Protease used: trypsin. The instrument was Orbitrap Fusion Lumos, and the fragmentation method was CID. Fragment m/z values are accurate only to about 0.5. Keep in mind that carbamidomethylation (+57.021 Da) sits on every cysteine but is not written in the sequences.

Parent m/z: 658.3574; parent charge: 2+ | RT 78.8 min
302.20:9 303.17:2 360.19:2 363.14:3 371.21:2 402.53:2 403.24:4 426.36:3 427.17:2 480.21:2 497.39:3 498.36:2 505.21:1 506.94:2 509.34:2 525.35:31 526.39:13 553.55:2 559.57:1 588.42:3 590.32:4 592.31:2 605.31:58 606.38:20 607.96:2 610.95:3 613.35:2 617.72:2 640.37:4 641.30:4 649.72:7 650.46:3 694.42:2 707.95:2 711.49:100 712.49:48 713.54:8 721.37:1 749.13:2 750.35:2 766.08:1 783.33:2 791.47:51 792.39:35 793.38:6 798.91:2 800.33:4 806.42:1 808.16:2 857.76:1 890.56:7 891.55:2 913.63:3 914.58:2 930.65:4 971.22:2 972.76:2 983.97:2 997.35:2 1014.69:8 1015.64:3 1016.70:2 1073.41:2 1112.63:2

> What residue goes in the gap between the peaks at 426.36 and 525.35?
Between the peaks lies a gap of 98.99, matching valine (V), for which the residue mass is 99.07.

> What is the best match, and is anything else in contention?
{"AQLLVWTTTPW": 0.98}

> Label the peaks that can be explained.
711.49 -> b6; 605.31 -> y5; 791.47 -> y6; 712.49 -> b6 isotope; 525.35 -> b5; 606.38 -> y5 isotope; 526.39 -> b5 isotope; 302.20 -> y2; 1014.69 -> b9; 890.56 -> y7; 403.24 -> y3; 913.63 -> b8; 426.36 -> b4; 1015.64 -> b9 isotope; 497.39 -> a5; 694.42 -> b6-NH3; 891.55 -> y7 isotope; 914.58 -> b8 isotope

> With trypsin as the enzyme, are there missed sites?
Zero.

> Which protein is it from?
Isoleucine--tRNA ligase (ileS, A0A9X5LTS6), residues 230 to 240.